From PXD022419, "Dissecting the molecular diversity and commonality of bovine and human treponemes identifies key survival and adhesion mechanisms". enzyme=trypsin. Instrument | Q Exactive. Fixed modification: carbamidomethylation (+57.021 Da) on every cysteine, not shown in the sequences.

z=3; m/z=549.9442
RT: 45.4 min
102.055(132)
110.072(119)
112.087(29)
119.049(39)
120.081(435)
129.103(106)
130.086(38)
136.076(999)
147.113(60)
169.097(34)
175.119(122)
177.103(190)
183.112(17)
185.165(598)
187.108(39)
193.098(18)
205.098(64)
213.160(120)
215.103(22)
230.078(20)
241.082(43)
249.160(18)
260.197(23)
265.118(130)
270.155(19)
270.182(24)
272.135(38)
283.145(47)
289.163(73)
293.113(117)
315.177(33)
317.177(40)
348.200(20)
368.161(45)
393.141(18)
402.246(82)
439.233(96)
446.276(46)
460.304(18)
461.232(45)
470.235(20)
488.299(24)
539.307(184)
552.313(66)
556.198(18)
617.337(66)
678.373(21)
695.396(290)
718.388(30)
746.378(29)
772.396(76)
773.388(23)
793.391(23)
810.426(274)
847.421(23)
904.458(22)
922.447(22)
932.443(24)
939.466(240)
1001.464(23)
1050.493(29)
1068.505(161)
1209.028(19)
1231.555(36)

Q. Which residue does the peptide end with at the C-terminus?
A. R = arginine.

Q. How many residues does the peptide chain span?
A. A total of 14 residues.

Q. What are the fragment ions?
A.
m/z 102.055: immonium E
m/z 110.072: immonium H
m/z 112.087: immonium R-NH3
m/z 120.081: immonium F
m/z 136.076: immonium Y
m/z 175.119: y1
m/z 177.103: int. GF-CO
m/z 185.165: a2
m/z 205.098: int. GF
m/z 213.160: b2
m/z 265.118: int. YE-CO
m/z 270.155: y4++
m/z 270.182: b3
m/z 272.135: y2-NH3
m/z 289.163: y2
m/z 293.113: int. YE
m/z 348.200: y6++
m/z 368.161: int. GFY
m/z 402.246: y3
m/z 461.232: y8-H2O++
m/z 470.235: y8++
m/z 539.307: y4
m/z 678.373: y6-NH3
m/z 695.396: y6
m/z 793.391: y7-NH3
m/z 810.426: y7
m/z 922.447: y8-NH3
m/z 939.466: y8
m/z 1050.493: y9-H2O
m/z 1068.505: y9

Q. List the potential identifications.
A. LVGFYEEN(deam)GVHLNR, very strong, 99%

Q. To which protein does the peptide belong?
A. Glutamate mutase epsilon subunit (glmE, S6A3L8, Treponema pedis), residues 200 to 213.